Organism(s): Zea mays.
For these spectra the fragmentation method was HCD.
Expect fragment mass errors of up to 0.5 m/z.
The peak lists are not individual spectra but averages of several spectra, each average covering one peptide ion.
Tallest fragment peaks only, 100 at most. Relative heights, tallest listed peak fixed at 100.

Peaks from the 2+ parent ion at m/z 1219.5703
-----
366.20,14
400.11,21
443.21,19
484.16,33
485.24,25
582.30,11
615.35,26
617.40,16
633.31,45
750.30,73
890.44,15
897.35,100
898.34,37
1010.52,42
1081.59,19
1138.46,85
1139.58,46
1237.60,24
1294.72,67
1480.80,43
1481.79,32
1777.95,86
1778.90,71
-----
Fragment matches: 750.30 = y6, 897.35 = y7 +F, 1010.52 = y8 +I, 1081.59 = y9 +A, 1138.46 = y10 +G, 1237.60 = y11 +V, 1294.72 = y12 +G, 1480.80 = y13 +W, 1777.95 = y16 +PAE, 633.31 = a6, 898.34 = y7 iso1, 1139.58 = y10 iso1, 1481.79 = y13 iso1, 1778.90 = y16 iso1
Top candidate: SPTDLFPAEWGVGAIFGEEC[Carbamidomethyl]QK [high]
Molecular formula: C110H160N26O35S
Share of listed intensity explained: 81%